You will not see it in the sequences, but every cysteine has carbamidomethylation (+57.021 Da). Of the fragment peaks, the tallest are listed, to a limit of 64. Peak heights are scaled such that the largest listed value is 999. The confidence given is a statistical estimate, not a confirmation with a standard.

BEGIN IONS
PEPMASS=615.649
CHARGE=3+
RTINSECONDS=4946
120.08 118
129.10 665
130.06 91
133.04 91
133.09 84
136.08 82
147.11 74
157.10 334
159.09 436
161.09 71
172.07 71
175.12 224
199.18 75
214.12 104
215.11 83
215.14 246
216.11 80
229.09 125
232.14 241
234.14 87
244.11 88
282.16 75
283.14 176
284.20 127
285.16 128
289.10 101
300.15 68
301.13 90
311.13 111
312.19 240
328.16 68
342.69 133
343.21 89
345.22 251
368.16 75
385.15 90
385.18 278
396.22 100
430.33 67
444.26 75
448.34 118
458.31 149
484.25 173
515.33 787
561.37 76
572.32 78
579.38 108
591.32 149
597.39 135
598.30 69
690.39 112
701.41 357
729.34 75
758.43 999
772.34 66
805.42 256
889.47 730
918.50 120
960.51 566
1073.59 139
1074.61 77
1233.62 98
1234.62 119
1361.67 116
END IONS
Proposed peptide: (carb)-LGNGVQCLAMGWGLLGR
Probability correct: 0.99
Mods: carbamylation on the N-terminus
Calculated monoisotopic mass: 1843.9185 Da
Matched intensity: 71%
Cleavages seen: 16 of 16
Neutral mass: 1843.925 Da
Order not shown by the fragments: none
Peaks accounted for:
- y7, 758.43
- y5, 515.33
- y8, 889.47
- a1, 129.10
- y9, 960.51
- imm W, 159.09
- y6, 701.41
- b1, 157.10
- b4, 385.18
- y3, 345.22
- y2, 232.14
- y1, 175.12
- b5, 484.25
- y4, 458.31
- y10, 1073.59
- y6-NH3^2+, 342.69
- internal GVQ, 285.16
- internal GLL, 284.20
- internal GNG, 229.09
- y11 M+1, 1234.62
- y12, 1361.67
- b3-NH3, 311.13
- b2, 214.12
- internal QC, 289.10
- y11, 1233.62
- imm C(cam), 133.04
- internal GWG, 301.13
- internal GW, 244.11
- y2-NH3, 215.11
- internal GW-CO, 216.11
- b4-NH3, 368.16
- internal GN, 172.07
- b3, 328.16
- b7, 772.34

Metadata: organism=Homo sapiens. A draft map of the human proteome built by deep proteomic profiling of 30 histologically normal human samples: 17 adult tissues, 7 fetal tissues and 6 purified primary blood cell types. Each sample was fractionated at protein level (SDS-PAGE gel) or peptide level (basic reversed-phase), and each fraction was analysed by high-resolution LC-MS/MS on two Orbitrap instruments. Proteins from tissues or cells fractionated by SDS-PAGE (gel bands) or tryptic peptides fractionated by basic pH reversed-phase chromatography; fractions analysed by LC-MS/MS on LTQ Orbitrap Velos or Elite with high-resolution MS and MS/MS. Conditions of this sample: clinical group: histologically normal; time: adult; material: monocytes; extract: basic reversed-phase peptide fractionation; method: basic reversed-phase fractionation, LTQ Orbitrap Elite; fraction: 06. The peptides come from proteins digested with trypsin. Fragment ions were generated by HCD.